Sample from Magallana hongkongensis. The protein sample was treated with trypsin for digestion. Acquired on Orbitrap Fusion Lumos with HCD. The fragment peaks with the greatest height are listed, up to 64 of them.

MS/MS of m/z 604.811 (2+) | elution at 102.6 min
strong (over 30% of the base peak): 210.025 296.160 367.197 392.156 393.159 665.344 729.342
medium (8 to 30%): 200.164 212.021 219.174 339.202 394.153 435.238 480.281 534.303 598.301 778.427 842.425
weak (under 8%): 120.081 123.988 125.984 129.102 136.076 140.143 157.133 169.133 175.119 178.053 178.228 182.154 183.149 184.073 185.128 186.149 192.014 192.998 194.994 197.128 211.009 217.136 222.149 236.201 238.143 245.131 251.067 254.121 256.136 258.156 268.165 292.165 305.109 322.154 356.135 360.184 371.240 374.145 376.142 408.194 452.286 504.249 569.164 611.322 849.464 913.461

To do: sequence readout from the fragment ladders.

The precursor is at m/z 604.811, its charge is 2+, and its neutral mass is 1207.607 Da.

In the y series, reading runs from the C-terminus and begins at water plus a proton (19.018):
y1 175.119: +156.101 = R
y2 322.154: +147.035 = M(+15.99)
y3 435.238: +113.084 = L/I
y4 598.301: +163.063 = Y
y5 729.342: +131.041 = M
y6 842.425: +113.083 = L/I
y7 913.461: +71.036 = A
Step from the last y ion to MH+: 295.15 = residues not identified by this step

b series, N-terminal end first, starting from the mass of a proton (1.007):
b ion 296.160: +295.153 = residues not identified by this step
b ion 367.197: +71.037 = A
b ion 480.281: +113.084 = L/I
b ion 611.322: +131.041 = M

Together the steps give [gap 295.153]ALMYLM(+15.99)R, with each open stretch written as its mass. Leu and Ile weigh the same, so both are written L.

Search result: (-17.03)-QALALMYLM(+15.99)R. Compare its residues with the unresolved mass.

- (-17.03)-QAL: calculated 295.153, observed 295.153
Total: 1207.609 Da calculated, 1207.607 Da from the precursor.

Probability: 0.99
Peak labels: imm Y at 136.076, y1 at 175.119, y2-CH4SO at 258.156, a3 at 268.165, b3 at 296.160, y2 at 322.154, a4 at 339.202, b4 at 367.197, y3-CH4SO at 371.240, int. LMY at 408.194, y3 at 435.238, a5 at 452.286, b5 at 480.281, y4-CH4SO at 534.303, y4 at 598.301, b6 at 611.322, y5-CH4SO at 665.344, y5 at 729.342, y6-CH4SO at 778.427, y6 at 842.425, y7-CH4SO at 849.464, y7 at 913.461